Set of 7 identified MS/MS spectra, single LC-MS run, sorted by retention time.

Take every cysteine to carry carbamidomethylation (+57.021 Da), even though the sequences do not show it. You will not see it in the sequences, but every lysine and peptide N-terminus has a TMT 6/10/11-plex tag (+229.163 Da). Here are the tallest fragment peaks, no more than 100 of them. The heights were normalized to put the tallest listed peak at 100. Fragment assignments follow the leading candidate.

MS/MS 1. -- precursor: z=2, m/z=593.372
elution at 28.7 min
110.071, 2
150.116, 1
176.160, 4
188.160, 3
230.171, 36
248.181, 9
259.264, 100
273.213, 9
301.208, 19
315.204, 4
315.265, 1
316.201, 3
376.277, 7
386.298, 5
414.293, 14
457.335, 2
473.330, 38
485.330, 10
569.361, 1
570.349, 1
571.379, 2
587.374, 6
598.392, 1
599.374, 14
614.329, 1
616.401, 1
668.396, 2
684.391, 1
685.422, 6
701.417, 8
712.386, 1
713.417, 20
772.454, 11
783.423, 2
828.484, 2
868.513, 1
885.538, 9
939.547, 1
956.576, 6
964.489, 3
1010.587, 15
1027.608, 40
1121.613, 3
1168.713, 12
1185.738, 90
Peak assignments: 376.28 = y1 | 473.33 = y2 | 587.37 = y3 | 701.42 = y4 | 772.45 = y5 | 885.54 = y6 | 301.21 = b1 | 414.29 = b2 | 485.33 = b3 | 599.37 = b4 | 713.42 = b5 | 569.36 = y3-18 | 570.35 = y3-17 | 684.39 = y4-17 | 868.51 = y6-17 | 273.21 = a1 | 386.30 = a2 | 457.34 = a3 | 571.38 = a4 | 685.42 = a5 | 1185.74 = prec | 230.17 = cleaved tag
Best match: ALANNPK
Match confidence: confident
Modifications: only the fixed ones | Cleavages seen: 6 of 6 | Source protein: Methionine import ATP-binding protein MetN (metN, O32169)

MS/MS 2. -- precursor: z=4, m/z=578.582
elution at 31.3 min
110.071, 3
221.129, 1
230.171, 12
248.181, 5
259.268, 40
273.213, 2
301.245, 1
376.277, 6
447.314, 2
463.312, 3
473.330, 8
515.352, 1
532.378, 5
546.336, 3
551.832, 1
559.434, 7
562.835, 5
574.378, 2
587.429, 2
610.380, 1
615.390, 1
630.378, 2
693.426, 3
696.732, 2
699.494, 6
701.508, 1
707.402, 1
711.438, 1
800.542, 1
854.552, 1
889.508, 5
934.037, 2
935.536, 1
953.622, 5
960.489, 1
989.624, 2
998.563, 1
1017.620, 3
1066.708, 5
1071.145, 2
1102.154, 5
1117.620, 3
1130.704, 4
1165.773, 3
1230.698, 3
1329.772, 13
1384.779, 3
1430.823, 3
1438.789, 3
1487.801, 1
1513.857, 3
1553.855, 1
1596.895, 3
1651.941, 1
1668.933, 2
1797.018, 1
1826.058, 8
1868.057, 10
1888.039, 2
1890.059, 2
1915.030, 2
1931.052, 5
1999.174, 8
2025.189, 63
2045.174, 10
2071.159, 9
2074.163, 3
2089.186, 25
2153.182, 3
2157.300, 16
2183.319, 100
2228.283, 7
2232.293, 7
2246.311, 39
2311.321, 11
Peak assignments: 376.28 = y1 | 532.38 = y2 | 889.51 = y5 | 1117.62 = y7 | 1230.70 = y8 | 1329.77 = y9 | 1430.82 = y10 | 587.43 = b1 | 515.35 = y2-17 | 630.38 = y3-17 | 707.40 = y10-17^2 | 1513.86 = y11-64 | 1017.62 = b5-64 | 1130.70 = b6-64 | 559.43 = a1 | 2311.32 = prec | 230.17 = cleaved tag
Best match: KM[+15.9949]M[+15.9949]TVIVENQDRK
Match confidence: probable
Modifications: oxidation on M2 and oxidation on M3 | Cleavages seen: 8 of 12 | Source protein: Calcium-transporting ATPase (yloB, O34431)

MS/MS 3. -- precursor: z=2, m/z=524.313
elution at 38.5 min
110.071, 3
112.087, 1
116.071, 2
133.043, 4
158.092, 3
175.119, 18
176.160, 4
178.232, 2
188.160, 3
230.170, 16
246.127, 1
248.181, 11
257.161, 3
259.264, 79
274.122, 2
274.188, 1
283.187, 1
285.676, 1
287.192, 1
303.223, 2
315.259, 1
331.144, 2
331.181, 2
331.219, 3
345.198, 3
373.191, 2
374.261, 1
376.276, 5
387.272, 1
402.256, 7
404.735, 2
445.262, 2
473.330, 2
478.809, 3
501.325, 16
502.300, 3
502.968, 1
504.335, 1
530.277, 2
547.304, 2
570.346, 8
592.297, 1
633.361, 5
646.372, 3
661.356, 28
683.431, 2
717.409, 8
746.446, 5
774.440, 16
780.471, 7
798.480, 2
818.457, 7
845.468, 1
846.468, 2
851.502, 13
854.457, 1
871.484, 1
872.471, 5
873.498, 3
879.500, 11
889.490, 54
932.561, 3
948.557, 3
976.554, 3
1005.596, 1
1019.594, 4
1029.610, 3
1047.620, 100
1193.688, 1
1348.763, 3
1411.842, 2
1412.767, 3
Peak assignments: 175.12 = y1 | 274.19 = y2 | 387.27 = y3 | 547.30 = y4 | 646.37 = y5 | 717.41 = y6 | 331.22 = b1 | 402.26 = b2 | 501.33 = b3 | 661.36 = b4 | 774.44 = b5 | 158.09 = y1-17 | 257.16 = y2-17 | 530.28 = y4-17 | 303.22 = a1 | 374.26 = a2 | 473.33 = a3 | 633.36 = a4 | 746.45 = a5 | 1047.62 = prec | 331.14 = int(AVC) | 373.19 = int(VCL) | 112.09 = R-17 immonium | 133.04 = C(cam) immonium | 230.17 = cleaved tag
Best match: TAVCLVR
Match confidence: confident
Modifications: only the fixed ones | Cleavages seen: 6 of 6 | Source protein: Uncharacterized phosphatase PhoE (phoE, O07617)

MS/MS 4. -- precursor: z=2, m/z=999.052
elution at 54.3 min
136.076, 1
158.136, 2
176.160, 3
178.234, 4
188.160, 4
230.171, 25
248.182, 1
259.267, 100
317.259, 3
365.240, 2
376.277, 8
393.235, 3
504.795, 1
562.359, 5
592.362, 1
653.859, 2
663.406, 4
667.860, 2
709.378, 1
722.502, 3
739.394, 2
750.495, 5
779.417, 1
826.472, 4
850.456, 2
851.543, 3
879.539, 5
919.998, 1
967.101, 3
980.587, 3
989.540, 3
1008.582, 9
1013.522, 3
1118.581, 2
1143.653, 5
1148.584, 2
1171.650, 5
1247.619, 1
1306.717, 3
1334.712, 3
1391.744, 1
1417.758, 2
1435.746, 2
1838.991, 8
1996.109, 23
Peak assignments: 376.28 = y1 | 562.36 = y2 | 663.41 = y3 | 826.47 = y4 | 989.54 = y5 | 1118.58 = y6 | 1247.62 = y7 | 393.24 = b1 | 750.50 = b2 | 879.54 = b3 | 1008.58 = b4 | 504.80 = b4^2 | 1171.65 = b5 | 1334.71 = b6 | 667.86 = b6^2 | 1417.76 = b7-18 | 709.38 = b7-18^2 | 365.24 = a1 | 722.50 = a2 | 851.54 = a3 | 980.59 = a4 | 1143.65 = a5 | 1306.72 = a6 | 779.42 = int(KEEY) | 136.08 = Y immonium | 230.17 = cleaved tag
Best match: YKEEYYTWK
Match confidence: confident
Modifications: only the fixed ones | Cleavages seen: 8 of 8 | Source protein: Uncharacterized protein YnzH (ynzH, O31802)

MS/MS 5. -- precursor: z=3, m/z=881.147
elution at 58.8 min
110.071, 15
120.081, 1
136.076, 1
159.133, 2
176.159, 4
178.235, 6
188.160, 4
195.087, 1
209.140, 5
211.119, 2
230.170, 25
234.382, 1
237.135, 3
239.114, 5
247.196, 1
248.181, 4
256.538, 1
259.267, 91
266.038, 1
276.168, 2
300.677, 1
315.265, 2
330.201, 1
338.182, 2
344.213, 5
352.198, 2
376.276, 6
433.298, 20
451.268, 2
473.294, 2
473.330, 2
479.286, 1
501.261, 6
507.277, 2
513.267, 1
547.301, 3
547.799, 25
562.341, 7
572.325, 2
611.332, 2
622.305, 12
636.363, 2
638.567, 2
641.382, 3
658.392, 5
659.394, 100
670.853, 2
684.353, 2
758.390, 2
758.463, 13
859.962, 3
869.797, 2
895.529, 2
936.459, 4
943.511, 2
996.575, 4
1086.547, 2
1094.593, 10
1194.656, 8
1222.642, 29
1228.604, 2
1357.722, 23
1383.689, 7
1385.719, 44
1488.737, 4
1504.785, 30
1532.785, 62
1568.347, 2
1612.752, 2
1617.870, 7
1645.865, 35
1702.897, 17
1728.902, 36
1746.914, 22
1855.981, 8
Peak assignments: 376.28 = y1 | 433.30 = y2 | 562.34 = y3 | 659.39 = y4 | 330.20 = y4^2 | 758.46 = y5 | 895.53 = y6 | 996.58 = y7 | 344.21 = b1 | 507.28 = b2 | 622.31 = b3 | 1094.59 = b5 | 547.80 = b5^2 | 1222.64 = b6 | 1385.72 = b7 | 1532.79 = b8 | 1645.87 = b9 | 1746.91 = b10 | 641.38 = y4-18 | 684.35 = b7-18^2 | 1728.90 = b10-18 | 479.29 = a2 | 1194.66 = a6 | 1357.72 = a7 | 1504.79 = a8 | 1617.87 = a9 | 209.14 = int(HV-28) | 211.12 = int(TH-28) | 237.14 = int(HV) | 239.11 = int(TH) | 338.18 = int(THV) | 352.20 = int(LTH) | 451.27 = int(LTHV) | 473.29 = int(DK) | 110.07 = H immonium | 120.08 = F immonium | 136.08 = Y immonium | 230.17 = cleaved tag
Best match: NYDKDQYFLTHVPEGK
Match confidence: confident
Modifications: only the fixed ones | Cleavages seen: 14 of 15 | Source protein: ATP-dependent zinc metalloprotease FtsH (ftsH, P37476)

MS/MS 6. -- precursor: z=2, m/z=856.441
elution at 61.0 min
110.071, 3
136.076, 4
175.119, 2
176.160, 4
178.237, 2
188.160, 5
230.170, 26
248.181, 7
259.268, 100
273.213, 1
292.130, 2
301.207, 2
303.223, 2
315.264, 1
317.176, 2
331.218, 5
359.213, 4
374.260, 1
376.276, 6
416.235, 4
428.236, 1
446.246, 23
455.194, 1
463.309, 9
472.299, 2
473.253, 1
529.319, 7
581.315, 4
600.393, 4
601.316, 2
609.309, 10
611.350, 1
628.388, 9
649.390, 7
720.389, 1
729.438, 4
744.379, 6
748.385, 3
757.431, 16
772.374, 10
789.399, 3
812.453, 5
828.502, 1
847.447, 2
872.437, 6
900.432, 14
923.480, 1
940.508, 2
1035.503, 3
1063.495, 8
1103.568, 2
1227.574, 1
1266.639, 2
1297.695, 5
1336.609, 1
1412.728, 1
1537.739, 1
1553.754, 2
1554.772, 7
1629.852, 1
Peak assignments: 376.28 = y1 | 463.31 = y2 | 649.39 = y3 | 812.45 = y4 | 940.51 = y5 | 1103.57 = y6 | 1266.64 = y7 | 331.22 = b1 | 446.25 = b2 | 609.31 = b3 | 772.37 = b4 | 900.43 = b5 | 1063.50 = b6 | 1336.61 = b8 | 923.48 = y5-17 | 428.24 = b2-18 | 303.22 = a1 | 581.32 = a3 | 744.38 = a4 | 872.44 = a5 | 1035.50 = a6 | 455.19 = int(YYQ) | 136.08 = Y immonium | 230.17 = cleaved tag
Best match: TDYYQYWSK
Match confidence: confident
Modifications: only the fixed ones | Cleavages seen: 8 of 8 | Source protein: Putative RNA methyltransferase YpsC (ypsC, P50840)

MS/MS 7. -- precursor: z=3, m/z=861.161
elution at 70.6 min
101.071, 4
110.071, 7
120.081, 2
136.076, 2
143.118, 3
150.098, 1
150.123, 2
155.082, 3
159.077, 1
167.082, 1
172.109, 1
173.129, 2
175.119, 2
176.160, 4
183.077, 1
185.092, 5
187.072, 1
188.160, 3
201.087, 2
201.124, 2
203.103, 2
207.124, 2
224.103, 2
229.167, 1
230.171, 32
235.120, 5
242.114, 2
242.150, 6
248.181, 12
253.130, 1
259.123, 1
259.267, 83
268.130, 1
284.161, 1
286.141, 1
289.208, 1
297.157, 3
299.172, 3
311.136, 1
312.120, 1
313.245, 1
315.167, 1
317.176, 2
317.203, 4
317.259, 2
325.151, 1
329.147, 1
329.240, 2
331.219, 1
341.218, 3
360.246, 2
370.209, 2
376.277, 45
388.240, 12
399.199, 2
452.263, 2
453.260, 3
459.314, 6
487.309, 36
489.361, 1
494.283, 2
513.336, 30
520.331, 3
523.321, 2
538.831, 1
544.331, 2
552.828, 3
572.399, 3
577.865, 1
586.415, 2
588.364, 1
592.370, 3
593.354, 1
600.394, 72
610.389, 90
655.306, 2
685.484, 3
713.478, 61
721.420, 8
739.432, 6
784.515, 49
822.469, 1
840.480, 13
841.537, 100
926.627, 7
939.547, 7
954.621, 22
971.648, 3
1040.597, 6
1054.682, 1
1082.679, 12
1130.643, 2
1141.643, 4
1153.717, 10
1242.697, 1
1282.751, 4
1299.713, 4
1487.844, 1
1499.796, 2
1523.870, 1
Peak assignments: 376.28 = y1 | 513.34 = y2 | 610.39 = y3 | 739.43 = y4 | 840.48 = y5 | 939.55 = y6 | 1040.60 = y7 | 1141.64 = y8 | 1242.70 = y9 | 1299.71 = y10 | 1499.80 = y12 | 317.20 = b1 | 388.24 = b2 | 487.31 = b3 | 600.39 = b4 | 713.48 = b5 | 784.52 = b6 | 841.54 = b7 | 954.62 = b8 | 1082.68 = b9 | 1153.72 = b10 | 1282.75 = b11 | 721.42 = y4-18 | 822.47 = y5-18 | 1523.87 = b14-18 | 289.21 = a1 | 360.25 = a2 | 459.31 = a3 | 572.40 = a4 | 685.48 = a5 | 926.63 = a8 | 1054.68 = a9 | 159.08 = int(GT) | 173.13 = int(TV-28) | 183.08 = int(AE-18) | 185.09 = int(TT-18) | 187.07 = int(EG) | 201.09 = int(AE) | 201.12 = int(TV) | 203.10 = int(TT) | 207.12 = int(PH-28) | 235.12 = int(PH) | 242.15 = int(LQ) | 299.17 = int(GLQ) | 311.14 = int(QAE-18) | 329.15 = int(QAE) | 370.21 = int(AGLQ) | 101.07 = Q immonium | 110.07 = H immonium | 230.17 = cleaved tag
Best match: SAVLLAGLQAEGTTTVTEPHK
Match confidence: confident
Modifications: only the fixed ones | Cleavages seen: 20 of 20 | Source protein: 3-phosphoshikimate 1-carboxyvinyltransferase (aroA, P20691)

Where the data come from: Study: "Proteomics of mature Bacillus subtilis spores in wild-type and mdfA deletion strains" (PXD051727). The sample was obtained from Bacillus subtilis PY79. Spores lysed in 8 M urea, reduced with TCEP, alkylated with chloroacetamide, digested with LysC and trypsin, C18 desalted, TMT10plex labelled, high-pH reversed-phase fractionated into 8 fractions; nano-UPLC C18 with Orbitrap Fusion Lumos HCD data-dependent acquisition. Experimental condition: strain: PY79; material: mature spores; extract: high pH reversed-phase peptide fraction; fraction: 5. The proteins were cleaved with trypsin.